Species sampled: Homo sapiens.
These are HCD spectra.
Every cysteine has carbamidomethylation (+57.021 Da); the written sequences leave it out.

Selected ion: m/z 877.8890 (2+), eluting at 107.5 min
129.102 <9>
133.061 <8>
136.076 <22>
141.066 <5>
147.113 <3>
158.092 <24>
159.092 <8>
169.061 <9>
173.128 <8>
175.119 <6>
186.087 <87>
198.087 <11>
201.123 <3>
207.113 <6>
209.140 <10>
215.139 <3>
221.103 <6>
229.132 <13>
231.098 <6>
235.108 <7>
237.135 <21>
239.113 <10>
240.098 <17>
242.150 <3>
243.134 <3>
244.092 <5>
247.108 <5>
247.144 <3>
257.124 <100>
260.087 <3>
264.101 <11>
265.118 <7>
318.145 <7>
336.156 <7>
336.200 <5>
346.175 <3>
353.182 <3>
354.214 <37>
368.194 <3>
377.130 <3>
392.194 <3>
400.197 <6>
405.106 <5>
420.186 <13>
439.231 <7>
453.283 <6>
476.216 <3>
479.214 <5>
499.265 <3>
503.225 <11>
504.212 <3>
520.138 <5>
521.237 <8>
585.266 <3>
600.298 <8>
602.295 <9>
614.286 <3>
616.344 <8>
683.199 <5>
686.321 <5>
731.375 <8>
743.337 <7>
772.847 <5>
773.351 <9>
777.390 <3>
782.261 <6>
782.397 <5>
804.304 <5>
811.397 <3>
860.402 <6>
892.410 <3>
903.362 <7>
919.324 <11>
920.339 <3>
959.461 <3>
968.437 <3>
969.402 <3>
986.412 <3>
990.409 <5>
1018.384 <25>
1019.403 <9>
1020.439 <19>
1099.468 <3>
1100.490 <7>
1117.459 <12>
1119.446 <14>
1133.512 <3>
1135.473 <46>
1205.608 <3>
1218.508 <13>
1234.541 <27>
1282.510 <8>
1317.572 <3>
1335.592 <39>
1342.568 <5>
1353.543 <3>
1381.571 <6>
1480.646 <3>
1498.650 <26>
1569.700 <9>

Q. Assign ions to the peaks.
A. [(354.214, "y3"), (453.283, "y4"), (616.344, "y5"), (731.375, "y6"), (1020.439, "y8"), (1135.473, "y9"), (1234.541, "y10"), (1335.592, "y11"), (1498.650, "y12"), (1569.700, "y13"), (186.087, "b2"), (257.124, "b3"), (420.186, "b4"), (521.237, "b5"), (1117.459, "y9-H2O"), (1317.572, "y11-H2O"), (1480.646, "y12-H2O"), (169.061, "b2-NH3"), (239.113, "b3-H2O"), (240.098, "b3-NH3"), (503.225, "b5-H2O"), (504.212, "b5-NH3"), (602.295, "b6-H2O"), (158.092, "a2"), (229.132, "a3"), (392.194, "a4"), (173.128, "int. TV-CO"), (201.123, "int. TV"), (207.113, "int. AY-CO"), (209.140, "int. VH-CO"), (235.108, "int. AY"), (237.135, "int. VH"), (247.108, "int. YT-H2O"), (265.118, "int. YT"), (318.145, "int. AYT-H2O"), (336.156, "int. AYT"), (400.197, "int. YVH"), (405.106, "int. DCE"), (479.214, "int. YTVD"), (499.265, "int. YVHV"), (520.138, "int. DCED"), (136.076, "imm. Y")]

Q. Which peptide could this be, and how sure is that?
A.
1. NAAYTVDCEDYVHVV [very high, 99%]

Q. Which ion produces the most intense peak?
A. m/z 257.124 is assigned as b3, that is, the first 3 residues (NAA), charge 1+.

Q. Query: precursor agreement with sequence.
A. From the calculated m/z, 877.8882, an error of +1.0 ppm follows.

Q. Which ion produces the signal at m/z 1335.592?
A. The ion y11 accounts for m/z 1335.592: the last 11 residues (TVDCEDYVHVV), charge 1+.

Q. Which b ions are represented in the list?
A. b2, b3, b4 and b5.